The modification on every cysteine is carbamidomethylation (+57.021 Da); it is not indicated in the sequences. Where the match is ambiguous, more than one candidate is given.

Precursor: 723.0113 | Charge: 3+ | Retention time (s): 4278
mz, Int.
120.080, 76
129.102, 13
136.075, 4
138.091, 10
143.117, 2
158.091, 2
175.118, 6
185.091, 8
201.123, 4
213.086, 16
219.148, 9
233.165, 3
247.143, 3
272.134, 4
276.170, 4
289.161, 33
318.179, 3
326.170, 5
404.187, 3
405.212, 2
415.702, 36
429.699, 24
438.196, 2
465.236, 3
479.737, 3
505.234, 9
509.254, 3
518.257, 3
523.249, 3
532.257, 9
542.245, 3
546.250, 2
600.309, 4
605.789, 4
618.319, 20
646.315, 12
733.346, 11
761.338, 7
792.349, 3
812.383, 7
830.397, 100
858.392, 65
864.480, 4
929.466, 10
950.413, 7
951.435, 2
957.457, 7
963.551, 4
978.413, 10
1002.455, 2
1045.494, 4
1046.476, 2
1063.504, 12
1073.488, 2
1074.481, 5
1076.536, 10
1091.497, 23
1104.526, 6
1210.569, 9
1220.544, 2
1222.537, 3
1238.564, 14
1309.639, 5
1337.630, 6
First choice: unidentified

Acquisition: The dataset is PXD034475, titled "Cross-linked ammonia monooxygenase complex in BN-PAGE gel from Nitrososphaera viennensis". Origin (species): Nitrososphaera viennensis EN76. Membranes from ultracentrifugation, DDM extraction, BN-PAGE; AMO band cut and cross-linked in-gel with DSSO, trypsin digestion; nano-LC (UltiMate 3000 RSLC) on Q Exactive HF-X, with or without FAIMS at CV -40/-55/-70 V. Conditions of this sample: strain: EN76; material: membrane protein complex (ammonia monooxygenase band); treatment: DSSO cross-linking; medium: freshwater medium with ammonium chloride and pyruvate, continuous culture; extract: DDM membrane extract, BN-PAGE band 7. The protease used was trypsin. Peptides were fragmented with HCD.